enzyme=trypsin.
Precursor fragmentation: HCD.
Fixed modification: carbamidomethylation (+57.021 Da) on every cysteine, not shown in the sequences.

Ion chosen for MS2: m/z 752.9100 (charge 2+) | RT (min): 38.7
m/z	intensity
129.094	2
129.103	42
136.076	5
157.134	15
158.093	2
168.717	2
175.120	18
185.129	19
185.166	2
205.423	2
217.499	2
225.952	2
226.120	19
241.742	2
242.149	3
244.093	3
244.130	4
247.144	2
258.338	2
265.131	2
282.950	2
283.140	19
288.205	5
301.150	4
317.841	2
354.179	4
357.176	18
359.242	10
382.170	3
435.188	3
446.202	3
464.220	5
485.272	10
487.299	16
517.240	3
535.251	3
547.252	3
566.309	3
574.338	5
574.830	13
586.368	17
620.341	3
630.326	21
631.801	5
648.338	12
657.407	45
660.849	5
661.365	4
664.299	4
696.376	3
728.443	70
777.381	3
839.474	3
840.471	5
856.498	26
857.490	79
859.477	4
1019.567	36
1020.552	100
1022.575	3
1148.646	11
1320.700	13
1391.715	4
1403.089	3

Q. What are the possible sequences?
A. {"LAGDKYQ(+0.98)AAVQALR": 0.99}

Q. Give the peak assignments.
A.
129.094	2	?
129.103	42	?
136.076	5	imm. Y
157.134	15	a2
158.093	2	y1-NH3
168.717	2	?
175.120	18	y1
185.129	19	b2
185.166	2	?
205.423	2	?
217.499	2	?
225.952	2	?
226.120	19	?
241.742	2	?
242.149	3	b3
244.093	3	internal-AGD
244.130	4	internal-DK
247.144	2	?
258.338	2	?
265.131	2	?
282.950	2	?
283.140	19	?
288.205	5	y2
301.150	4	internal-GDK
317.841	2	?
354.179	4	?
357.176	18	b4
359.242	10	y3
382.170	3	?
435.188	3	internal-YQ(+0.98)AA
446.202	3	?
464.220	5	?
485.272	10	b5
487.299	16	y4
517.240	3	?
535.251	3	?
547.252	3	?
566.309	3	y10-NH3 2+
574.338	5	?
574.830	13	y10 2+
586.368	17	y5
620.341	3	a6
630.326	21	b6-H2O
631.801	5	?
648.338	12	b6
657.407	45	y6
660.849	5	y12 2+
661.365	4	?
664.299	4	?
696.376	3	y13 2+
728.443	70	y7
777.381	3	b7
839.474	3	?
840.471	5	y8-NH3
856.498	26	?
857.490	79	y8
859.477	4	?
1019.567	36	?
1020.552	100	y9
1022.575	3	?
1148.646	11	y10
1320.700	13	y12
1391.715	4	y13
1403.089	3	?